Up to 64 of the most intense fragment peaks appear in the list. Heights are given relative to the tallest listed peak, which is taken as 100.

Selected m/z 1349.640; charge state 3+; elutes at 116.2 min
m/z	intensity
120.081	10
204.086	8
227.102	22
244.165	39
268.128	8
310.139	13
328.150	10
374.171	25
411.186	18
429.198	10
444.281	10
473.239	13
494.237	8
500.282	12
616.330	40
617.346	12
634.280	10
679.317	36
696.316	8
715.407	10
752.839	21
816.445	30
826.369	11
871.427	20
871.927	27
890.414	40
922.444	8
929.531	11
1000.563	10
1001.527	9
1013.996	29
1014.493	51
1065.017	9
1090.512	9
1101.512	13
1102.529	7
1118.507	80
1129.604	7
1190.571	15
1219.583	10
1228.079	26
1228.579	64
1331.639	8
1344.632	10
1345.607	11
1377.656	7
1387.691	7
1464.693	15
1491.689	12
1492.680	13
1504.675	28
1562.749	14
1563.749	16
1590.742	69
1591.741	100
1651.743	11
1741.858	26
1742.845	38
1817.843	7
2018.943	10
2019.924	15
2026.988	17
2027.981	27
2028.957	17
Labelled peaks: {"y4": 500.282, "y10": 1190.571, "y13 +PGC(+57.02)": 1504.675, "y13 2+": 752.839, "y14 +F": 1651.743, "y14 2+": 826.369, "y31 2+": 1742.845, "b6": 634.280, "b10": 1101.512, "b12 +YI": 1377.656, "y26-H2O 2+": 1464.693, "b17-NH3": 1817.843, "imm. F": 120.081}
Candidate sequences: {"PSYTNAPQEIYIQQGSGIFGMIFPGC(+57.02)PSTFEEPQQK": "tentative, 60%"}
Measured neutral mass: 4045.898 Da

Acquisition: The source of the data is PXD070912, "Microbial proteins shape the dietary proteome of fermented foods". Sample conditions: material: tempeh; extract: SDS lysate, S-Trap tryptic peptides. The proteins had been digested by trypsin. Precursors were fragmented using HCD; instrument: Orbitrap Exploris 480.